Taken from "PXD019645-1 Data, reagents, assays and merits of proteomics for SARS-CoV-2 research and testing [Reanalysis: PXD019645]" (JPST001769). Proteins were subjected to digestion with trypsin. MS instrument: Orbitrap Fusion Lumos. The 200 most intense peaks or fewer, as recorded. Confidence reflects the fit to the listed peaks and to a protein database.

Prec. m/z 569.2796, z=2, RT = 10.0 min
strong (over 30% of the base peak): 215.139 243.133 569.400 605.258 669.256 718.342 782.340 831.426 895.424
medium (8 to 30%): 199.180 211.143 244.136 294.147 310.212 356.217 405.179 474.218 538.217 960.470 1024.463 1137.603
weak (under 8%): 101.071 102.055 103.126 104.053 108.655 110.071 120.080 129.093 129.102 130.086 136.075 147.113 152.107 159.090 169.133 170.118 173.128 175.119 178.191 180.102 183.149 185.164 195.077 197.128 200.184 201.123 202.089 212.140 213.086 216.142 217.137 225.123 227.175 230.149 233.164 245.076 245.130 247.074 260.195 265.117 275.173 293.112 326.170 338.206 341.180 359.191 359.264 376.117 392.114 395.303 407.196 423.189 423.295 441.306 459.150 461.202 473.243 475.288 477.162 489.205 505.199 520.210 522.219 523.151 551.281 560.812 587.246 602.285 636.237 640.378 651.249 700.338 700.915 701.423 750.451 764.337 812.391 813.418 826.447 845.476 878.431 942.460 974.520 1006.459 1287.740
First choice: LELIMDEM[Oxidation]K
Confidence: 99%
Modified residues: oxidation on M8
Elemental formula: C48H84N10O17S2
Explained intensity: 77%
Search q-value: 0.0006
Observed mass: 1136.545 Da
What each peak is: 102.06 (imm E); 104.05 (imm M); 129.10 (y1-H2O); 130.09 (y1-NH3); 147.11 (y1); 199.18 (LI-CO internal); 200.18 (LI-CO internal+i); 215.14 (a2); 216.14 (a2+i); 217.14 (IM-CO internal); 225.12 (b2-H2O); 227.18 (LI internal); 230.15 (y2-CH4SO); 243.13 (b2); 244.14 (b2+i); 245.08 (DE internal); 245.13 (IM internal); 247.07 (MD internal); 294.15 (y2); 338.21 (b3-H2O); 356.22 (b3); 359.19 (y3-CH4SO); 376.12 (MDE internal); 392.11 (DEM[Oxidation] internal); 405.18 (y3-H2O); 423.19 (y3); 473.24 (LIMD internal); 474.22 (y4-CH4SO); 520.21 (y4-H2O); 523.15 (MDEM[Oxidation] internal); 538.22 (y4); 605.26 (y5-CH4SO); 651.25 (y5-H2O); 669.26 (y5); 718.34 (y6-CH4SO); 764.34 (y6-H2O); 782.34 (y6); 831.43 (y7-CH4SO); 895.42 (y7); 960.47 (y8-CH4SO); 1006.46 (y8-H2O); 1024.46 (y8)